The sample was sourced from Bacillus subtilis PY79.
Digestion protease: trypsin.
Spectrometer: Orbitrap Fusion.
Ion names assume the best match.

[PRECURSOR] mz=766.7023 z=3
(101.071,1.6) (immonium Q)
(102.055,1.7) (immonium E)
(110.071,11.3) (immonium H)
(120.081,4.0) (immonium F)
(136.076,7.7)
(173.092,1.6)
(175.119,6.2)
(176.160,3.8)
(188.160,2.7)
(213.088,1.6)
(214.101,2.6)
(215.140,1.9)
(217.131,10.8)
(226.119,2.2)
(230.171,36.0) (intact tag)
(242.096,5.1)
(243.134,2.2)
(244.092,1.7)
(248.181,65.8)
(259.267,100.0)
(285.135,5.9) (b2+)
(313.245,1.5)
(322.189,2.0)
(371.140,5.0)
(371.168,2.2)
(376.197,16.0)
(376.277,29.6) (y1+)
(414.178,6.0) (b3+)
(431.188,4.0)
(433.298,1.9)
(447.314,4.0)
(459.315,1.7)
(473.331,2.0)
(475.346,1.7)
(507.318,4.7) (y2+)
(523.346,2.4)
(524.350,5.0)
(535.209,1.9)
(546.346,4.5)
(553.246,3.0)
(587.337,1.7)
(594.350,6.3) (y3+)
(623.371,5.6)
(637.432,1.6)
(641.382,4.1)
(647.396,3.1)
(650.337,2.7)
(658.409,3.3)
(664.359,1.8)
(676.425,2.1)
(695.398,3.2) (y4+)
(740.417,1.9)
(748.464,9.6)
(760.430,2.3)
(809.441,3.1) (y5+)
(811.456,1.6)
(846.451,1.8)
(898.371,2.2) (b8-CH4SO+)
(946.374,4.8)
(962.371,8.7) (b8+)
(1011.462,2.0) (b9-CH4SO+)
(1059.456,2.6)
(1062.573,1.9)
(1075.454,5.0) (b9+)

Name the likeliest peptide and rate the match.
FHEM(ox)GQTDLLEATNTSMK(tmt) (99%)